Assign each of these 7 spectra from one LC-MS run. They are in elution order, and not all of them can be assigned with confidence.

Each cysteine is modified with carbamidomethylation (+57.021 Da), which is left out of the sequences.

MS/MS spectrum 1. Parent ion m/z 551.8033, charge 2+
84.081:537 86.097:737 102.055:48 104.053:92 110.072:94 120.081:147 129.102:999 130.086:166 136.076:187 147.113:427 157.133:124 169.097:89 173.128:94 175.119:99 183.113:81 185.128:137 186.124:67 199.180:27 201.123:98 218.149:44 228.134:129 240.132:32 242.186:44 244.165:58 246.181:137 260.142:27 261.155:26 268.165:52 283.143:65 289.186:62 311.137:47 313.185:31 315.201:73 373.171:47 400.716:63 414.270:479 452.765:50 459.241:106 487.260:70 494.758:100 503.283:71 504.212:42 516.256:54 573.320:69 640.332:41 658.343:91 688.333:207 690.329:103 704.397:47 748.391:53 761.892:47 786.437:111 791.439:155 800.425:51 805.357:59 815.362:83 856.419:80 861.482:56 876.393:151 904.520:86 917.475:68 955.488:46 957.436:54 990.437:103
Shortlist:
* LAMKEDPAVK with an M+1 precursor | very strong
Bonds covered: 7 of 9
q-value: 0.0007
Fragment annotation: 84.081 = Imm-K-NH3, 86.097 = Imm-L/I, 102.055 = Imm-E, 104.053 = Imm-M, 129.102 = y1-H2O+, 130.086 = y1-NH3+, 147.113 = y1+, 157.133 = a2+, 185.128 = b2+, 246.181 = y2+, 268.165 = internal PAV, 373.171 = internal KED, 414.270 = y4+, 459.241 = y8++, 494.758 = y9++, 504.212 = internal MKED, 640.332 = y6-H2O+, 658.343 = y6+, 688.333 = b6+, 786.437 = y7+, 856.419 = b8+, 917.475 = y8+, 955.488 = b9+

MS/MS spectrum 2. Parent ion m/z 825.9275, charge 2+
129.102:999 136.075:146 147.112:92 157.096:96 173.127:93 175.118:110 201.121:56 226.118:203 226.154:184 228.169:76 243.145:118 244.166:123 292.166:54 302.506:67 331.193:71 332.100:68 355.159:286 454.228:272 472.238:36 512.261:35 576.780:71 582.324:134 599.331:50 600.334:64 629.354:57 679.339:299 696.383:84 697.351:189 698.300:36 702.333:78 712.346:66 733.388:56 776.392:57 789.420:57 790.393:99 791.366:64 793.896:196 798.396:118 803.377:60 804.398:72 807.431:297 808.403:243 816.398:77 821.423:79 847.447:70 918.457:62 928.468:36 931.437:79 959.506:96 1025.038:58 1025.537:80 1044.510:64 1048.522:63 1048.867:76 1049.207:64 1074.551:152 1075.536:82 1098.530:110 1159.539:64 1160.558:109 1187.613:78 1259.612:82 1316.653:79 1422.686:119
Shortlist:
* VKYVDIQTPNQMGR with an M+2 precursor | strong
Bonds covered: 7 of 13
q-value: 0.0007
Fragment annotation: 136.075 = Imm-Y, 175.118 = y1+, 228.169 = b2+, 702.333 = y6+, 803.377 = y7+, 816.398 = parent-NH3++, 931.437 = y8+, 1044.510 = y9+, 1159.539 = y10+

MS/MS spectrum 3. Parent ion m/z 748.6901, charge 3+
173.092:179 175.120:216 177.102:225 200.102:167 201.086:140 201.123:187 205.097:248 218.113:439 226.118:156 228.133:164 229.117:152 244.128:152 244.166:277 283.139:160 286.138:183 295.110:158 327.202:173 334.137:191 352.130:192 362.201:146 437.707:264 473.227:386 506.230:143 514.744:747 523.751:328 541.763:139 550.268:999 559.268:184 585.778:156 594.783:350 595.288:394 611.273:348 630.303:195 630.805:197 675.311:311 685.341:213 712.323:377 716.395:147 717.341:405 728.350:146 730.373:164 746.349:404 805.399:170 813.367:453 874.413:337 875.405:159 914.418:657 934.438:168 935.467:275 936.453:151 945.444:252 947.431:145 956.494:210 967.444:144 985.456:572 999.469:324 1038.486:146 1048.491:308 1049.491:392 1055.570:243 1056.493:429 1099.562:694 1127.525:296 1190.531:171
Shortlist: unassigned

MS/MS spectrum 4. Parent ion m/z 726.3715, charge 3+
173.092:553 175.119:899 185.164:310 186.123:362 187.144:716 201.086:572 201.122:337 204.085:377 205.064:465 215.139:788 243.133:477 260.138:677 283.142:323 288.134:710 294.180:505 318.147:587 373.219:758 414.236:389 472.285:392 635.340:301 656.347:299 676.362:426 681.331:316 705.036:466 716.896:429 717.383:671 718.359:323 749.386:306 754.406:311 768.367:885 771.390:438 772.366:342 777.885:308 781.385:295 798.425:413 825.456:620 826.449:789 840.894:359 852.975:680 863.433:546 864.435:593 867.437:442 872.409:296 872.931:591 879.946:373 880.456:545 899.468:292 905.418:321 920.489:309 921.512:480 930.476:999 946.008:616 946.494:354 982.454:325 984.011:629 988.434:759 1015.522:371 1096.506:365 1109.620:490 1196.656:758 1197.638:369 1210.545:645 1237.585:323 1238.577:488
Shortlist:
* M(+15.99)GLTYYHVSPLKDLEIN(-17.03)GK | moderate
Fragment annotation: 186.123 = y2-H2O+, 205.064 = b2+, 283.142 = y3-H2O+, 318.147 = b3+, 414.236 = y4+, 705.036 = parent-CH4SO+++, 716.896 = y13++, 771.390 = y7+, 798.425 = y14++, 879.946 = y15++, 880.456 = y15++ isotope, 899.468 = y8+, 930.476 = y16++, 1015.522 = y18++, 1109.620 = y10+, 1196.656 = y11+

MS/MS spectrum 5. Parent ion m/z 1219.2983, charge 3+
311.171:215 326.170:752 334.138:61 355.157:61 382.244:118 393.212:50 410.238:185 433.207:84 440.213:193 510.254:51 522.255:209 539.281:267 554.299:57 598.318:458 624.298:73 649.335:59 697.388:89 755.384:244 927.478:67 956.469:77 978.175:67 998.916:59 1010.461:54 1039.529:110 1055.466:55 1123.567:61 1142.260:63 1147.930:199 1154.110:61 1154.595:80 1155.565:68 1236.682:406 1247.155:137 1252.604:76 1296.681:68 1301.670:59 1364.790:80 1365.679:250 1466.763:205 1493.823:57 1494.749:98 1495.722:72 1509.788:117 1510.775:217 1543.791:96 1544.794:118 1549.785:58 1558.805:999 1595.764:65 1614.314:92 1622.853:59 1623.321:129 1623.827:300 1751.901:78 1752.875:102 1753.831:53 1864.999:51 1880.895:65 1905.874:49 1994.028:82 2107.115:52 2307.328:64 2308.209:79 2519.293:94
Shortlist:
* VNPVEPSPNEVSVAEIEIEEEKPVLTEVPQEPK with an M+1 precursor | very strong
Bonds covered: 18 of 32
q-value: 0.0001
Fragment annotation: 311.171 = b3+, 326.170 = internal PVE, 382.244 = a4+, 393.212 = b4-NH3+, 410.238 = b4+, 440.213 = internal NPVE, 510.254 = internal PVEPS, 522.255 = b5-NH3+, 539.281 = b5+, 598.318 = y5+, 624.298 = internal PSPNEV, 697.388 = y6+, 927.478 = y8+, 1154.110 = y20++, 1236.682 = y11+, 1247.155 = y22++, 1296.681 = y23++, 1364.790 = y12+, 1466.763 = y26++, 1493.823 = y13+, 1549.785 = y28-H2O++, 1558.805 = y28++, 1614.314 = y29-H2O++, 1622.853 = y14+, 1623.321 = y29++, 1623.827 = y29++ isotope, 1751.901 = y15+, 1864.999 = y16+, 1994.028 = y17+, 2107.115 = y18+

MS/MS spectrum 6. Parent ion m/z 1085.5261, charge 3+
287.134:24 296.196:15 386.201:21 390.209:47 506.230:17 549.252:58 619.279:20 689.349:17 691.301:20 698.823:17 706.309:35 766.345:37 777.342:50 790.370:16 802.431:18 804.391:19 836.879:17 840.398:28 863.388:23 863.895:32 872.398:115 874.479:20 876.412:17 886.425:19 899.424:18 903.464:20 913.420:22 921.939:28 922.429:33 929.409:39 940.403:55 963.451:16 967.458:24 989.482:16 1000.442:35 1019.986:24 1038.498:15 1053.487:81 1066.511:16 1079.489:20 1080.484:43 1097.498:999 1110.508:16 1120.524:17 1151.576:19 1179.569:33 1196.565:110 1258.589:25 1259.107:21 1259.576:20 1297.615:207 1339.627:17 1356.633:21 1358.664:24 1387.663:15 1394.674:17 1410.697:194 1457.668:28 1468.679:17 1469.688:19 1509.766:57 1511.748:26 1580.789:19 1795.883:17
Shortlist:
* LHDKDADDHSKGQQPAADVNASTGWNIHVK | very weak
* SYQVLPDRTHPDILTNDCGGYLLSGYLVS with an M+1 precursor | very weak
Fragment annotation for the first candidate: 390.209 = y6-NH3++, 777.342 = b7-H2O+, 836.879 = b15++, 863.388 = b16-H2O++, 863.895 = b16-NH3++, 872.398 = b16++, 899.424 = b17-NH3++, 1511.748 = y14+

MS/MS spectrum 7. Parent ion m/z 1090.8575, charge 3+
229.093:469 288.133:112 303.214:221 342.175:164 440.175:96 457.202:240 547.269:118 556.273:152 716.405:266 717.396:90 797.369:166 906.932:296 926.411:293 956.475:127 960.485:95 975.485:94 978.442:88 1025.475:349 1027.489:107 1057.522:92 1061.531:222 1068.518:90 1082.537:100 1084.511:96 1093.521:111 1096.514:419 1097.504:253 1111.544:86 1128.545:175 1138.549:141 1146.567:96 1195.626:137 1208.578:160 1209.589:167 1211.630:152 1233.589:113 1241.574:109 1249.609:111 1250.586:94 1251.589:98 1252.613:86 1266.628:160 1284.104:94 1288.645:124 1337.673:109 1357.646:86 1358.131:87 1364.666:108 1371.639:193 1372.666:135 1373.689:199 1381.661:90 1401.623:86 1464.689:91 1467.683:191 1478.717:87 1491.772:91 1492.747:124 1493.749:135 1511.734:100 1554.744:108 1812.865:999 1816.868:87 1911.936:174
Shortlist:
* NNIDVFYFACIVPMNVYFTEDGQLDKR with an M+2 precursor | very strong
Bonds covered: 14 of 26
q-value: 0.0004
Fragment annotation: 229.093 = b2+, 303.214 = y2+, 342.175 = b3+, 440.175 = b4-NH3+, 457.202 = b4+, 556.273 = b5+, 716.405 = y6+, 906.932 = y15++, 956.475 = y16++, 960.485 = y8+, 1061.531 = y9+, 1084.511 = b9+, 1128.545 = y19++, 1208.578 = y10+, 1209.589 = y10+ isotope, 1357.646 = b11+, 1371.639 = y11+, 1511.734 = y25-H2O++, 1812.865 = y15+, 1911.936 = y16+

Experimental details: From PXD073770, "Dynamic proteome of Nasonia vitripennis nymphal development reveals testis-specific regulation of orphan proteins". Organism of origin: Nasonia vitripennis. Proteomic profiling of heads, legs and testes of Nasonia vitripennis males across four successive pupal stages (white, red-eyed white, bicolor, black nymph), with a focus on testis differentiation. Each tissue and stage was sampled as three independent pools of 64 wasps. The protease here was trypsin. The mass spectrometer used for acquisition was Q Exactive HF.